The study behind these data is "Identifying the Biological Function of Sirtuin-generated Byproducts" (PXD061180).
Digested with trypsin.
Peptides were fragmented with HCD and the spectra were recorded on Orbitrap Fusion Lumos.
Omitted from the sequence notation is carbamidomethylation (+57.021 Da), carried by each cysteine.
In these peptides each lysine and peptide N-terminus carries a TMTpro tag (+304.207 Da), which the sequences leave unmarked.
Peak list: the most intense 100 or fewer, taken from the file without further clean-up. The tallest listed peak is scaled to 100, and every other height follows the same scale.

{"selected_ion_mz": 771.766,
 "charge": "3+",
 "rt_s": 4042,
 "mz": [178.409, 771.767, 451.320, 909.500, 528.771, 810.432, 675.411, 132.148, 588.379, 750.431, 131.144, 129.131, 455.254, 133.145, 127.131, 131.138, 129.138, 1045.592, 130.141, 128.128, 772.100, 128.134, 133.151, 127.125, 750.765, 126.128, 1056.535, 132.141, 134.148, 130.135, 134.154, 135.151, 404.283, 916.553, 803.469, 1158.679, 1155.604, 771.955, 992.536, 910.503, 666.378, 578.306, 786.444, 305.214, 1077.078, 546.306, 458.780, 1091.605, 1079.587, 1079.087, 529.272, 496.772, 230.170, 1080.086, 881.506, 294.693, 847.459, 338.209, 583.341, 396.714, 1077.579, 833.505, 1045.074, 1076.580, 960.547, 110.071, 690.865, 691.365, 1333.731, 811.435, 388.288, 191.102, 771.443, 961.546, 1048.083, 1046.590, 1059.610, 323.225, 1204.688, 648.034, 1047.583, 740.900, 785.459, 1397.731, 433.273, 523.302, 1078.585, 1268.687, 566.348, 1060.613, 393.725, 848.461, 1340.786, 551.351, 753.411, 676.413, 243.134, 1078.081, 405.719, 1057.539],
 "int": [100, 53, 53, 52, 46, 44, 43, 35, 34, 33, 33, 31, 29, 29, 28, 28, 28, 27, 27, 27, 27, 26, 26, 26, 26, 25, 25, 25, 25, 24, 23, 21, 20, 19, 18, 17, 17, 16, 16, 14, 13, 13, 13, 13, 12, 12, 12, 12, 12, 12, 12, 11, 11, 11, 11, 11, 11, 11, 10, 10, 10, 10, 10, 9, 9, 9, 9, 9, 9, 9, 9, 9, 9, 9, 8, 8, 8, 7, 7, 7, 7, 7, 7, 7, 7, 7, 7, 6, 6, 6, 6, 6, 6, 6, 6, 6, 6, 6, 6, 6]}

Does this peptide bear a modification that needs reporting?
Yes, oxidation on M7.

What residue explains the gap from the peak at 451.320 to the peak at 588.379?
The separation is 137.059, consistent with histidine (H) at residue mass 137.059.

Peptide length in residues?
Residue count: 15.

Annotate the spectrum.
110.071 → immonium H
126.128 → reporter
127.125 → reporter
127.131 → reporter
128.128 → reporter
128.134 → reporter
129.131 → reporter
129.138 → reporter
130.135 → reporter
130.141 → reporter
131.138 → reporter
131.144 → reporter
132.141 → reporter
132.148 → reporter
133.145 → reporter
133.151 → reporter
134.148 → reporter
134.154 → reporter
135.151 → reporter
243.134 → internal IE
294.693 → y2(2+)
305.214 → whole tag
338.209 → y3(2+)
393.725 → y4-NH3(2+)
404.283 → b1
451.320 → y1
458.780 → y5(2+)
523.302 → y6(2+)
551.351 → b2
588.379 → y2
666.378 → b3
675.411 → y3
676.413 → y3 13C
750.431 → precursor-CH4SO(3+)
750.765 → precursor-CH4SO(3+) 13C
753.411 → b4
771.767 → precursor(3+)
772.100 → precursor(3+) 13C
785.459 → y4-H2O
786.444 → y4-NH3
803.469 → y4
810.432 → b5
811.435 → b5 13C
881.506 → a6
909.500 → b6
910.503 → b6 13C
916.553 → y5
992.536 → b7-CH4SO
1045.592 → y6
1046.590 → y6 13C
1056.535 → b7
1057.539 → b7 13C
1091.605 → b8-CH4SO
1155.604 → b8
1158.679 → y7
1204.688 → b9-CH4SO
1268.687 → b9
1333.731 → b10-CH4SO
1340.786 → y9-CH4SO
1397.731 → b10

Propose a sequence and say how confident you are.
VFDSGVM[Oxidation]VIELQSHK (0.99)

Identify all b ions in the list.
b1, b2, b3, b4, b5, b6, b7, b8, b9 and b10.

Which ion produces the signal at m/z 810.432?
Ion b5 is the peak at m/z 810.432: the first 5 residues (VFDSG), charge 1+.

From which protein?
Vacuolar protein-sorting-associated protein 36 (VPS36, Q86VN1), residues 305 to 319.

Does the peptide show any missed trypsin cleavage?
Missed sites: 0.